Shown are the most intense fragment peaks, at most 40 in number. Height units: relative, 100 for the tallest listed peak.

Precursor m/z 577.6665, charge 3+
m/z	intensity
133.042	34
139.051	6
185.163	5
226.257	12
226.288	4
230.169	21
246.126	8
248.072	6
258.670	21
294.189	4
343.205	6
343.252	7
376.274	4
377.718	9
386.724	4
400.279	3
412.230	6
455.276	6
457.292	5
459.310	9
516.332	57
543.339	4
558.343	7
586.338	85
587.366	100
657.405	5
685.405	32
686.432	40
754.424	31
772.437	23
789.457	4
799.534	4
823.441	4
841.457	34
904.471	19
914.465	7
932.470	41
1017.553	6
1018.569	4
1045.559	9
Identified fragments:
- C(cam) immonium, 133.042
- intact tag, 230.169
- y3²⁺, 258.670
- y4²⁺, 294.189
- b1, 343.252
- y1, 376.274
- b2, 400.279
- b3, 457.292
- y2, 459.310
- y3, 516.332
- a4, 558.343
- b4, 586.338
- y4, 587.366
- b5, 685.405
- y5, 686.432
- b6-H2O, 754.424
- b6, 772.437
- y6, 799.534
- a7, 904.471
- b7-H2O, 914.465
- b7, 932.470
- a8, 1017.553
- b8, 1045.559
Potential peptides:
  [TMT6plex]-LGGEVSC[Carbamidomethyl]LVAGT[Dehydrated]K[TMT6plex], 0.90
Share of listed intensity explained: 82%
Bond coverage: 12 of 12
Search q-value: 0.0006
Protein: Electron transfer flavoprotein subunit alpha, mitochondrial (ETFA, P13804)
Residues: 47-59
Precursor neutral mass: 1729.978 Da

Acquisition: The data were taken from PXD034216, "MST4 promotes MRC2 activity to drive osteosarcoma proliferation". Biological source: Homo sapiens. Recorded for this sample: strain: SaOS-2; material: osteosarcoma cells; tmt mix: MST4 overexpression and empty vector control, three replicates each. Proteins were proteolysed with trypsin. Spectra from Orbitrap Fusion, fragmentation method HCD.